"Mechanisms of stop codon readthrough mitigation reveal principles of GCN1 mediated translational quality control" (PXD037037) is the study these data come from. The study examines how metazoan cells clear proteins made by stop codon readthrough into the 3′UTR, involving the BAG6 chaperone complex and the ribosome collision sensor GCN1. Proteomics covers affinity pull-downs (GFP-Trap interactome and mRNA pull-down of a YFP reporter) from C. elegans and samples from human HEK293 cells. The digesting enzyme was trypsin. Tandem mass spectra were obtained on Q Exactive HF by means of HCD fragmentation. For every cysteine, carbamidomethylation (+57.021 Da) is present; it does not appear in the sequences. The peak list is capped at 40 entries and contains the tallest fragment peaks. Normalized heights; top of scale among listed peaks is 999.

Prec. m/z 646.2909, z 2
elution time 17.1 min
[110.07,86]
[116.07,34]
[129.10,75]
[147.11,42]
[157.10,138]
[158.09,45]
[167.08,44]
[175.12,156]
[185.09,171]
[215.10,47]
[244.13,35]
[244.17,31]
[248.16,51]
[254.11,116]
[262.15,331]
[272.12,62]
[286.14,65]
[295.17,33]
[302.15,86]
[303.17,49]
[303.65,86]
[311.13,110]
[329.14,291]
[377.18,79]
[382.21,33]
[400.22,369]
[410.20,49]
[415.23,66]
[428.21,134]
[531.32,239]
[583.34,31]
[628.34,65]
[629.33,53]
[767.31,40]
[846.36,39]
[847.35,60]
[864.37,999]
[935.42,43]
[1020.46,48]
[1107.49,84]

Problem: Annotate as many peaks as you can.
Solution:
y(1)+ +R	175.12
y(2)+ +S	262.15
y(3)+ +D	377.18
y(7)+	767.31
y(8)+ +P	864.37
y(10)+ +GV	1020.46
y(11)+ +S	1107.49
b(2)+ +PS	185.09
b(3)+ +S	272.12
b(4)+ +G	329.14
b(5)+ +V	428.21
y(1)-NH3+	158.09
y(8)-H2O+	846.36
b(2)-H2O+	167.08
b(3)-H2O+	254.11
b(4)-H2O+	311.13
b(5)-H2O+	410.20
a(2)+	157.10
a(3)+	244.13
a(5)+	400.22
PST internal	286.14

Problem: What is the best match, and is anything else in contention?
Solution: PSSGVPSTSDDSR
How sure: 0.99

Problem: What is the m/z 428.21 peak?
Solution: Peak at m/z 428.21, assigned b(5)+: the first 5 residues (PSSGV), charge 1+.

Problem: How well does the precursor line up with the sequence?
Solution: We calculate m/z 646.2917, so the error is -1.2 ppm.

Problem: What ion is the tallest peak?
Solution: Identity of m/z 864.37: y(8)+ - the last 8 residues (PSTSDDSR), charge 1+.

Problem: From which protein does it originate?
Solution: Zinc finger CCHC-type and RNA-binding motif-containing protein 1 (ZCRB1, Q8TBF4, Homo sapiens), residues 187 to 199.